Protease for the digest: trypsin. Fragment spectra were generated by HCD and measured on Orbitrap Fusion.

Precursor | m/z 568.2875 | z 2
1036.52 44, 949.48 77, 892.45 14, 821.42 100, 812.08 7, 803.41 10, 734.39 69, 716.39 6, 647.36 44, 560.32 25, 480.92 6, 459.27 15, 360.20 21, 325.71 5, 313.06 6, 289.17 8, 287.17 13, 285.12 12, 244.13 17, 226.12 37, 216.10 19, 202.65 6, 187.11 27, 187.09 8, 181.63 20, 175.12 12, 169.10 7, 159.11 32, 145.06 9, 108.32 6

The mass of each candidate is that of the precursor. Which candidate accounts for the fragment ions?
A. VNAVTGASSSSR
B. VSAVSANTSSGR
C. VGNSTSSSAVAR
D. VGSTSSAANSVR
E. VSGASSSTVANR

Option E.

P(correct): 99%
Ions assigned: 821.42 (y8); 949.48 (y10); 734.39 (y7); 647.36 (y6); 1036.52 (y11); 226.12 (b3-H2O); 159.11 (a2); 187.11 (b2); 560.32 (y5); 360.20 (y3); 216.10 (internal-SGA); 244.13 (b3); 459.27 (y4); 892.45 (y9); 175.12 (y1); 803.41 (y8-H2O); 145.06 (internal-SG); 289.17 (y2); 169.10 (b2-H2O)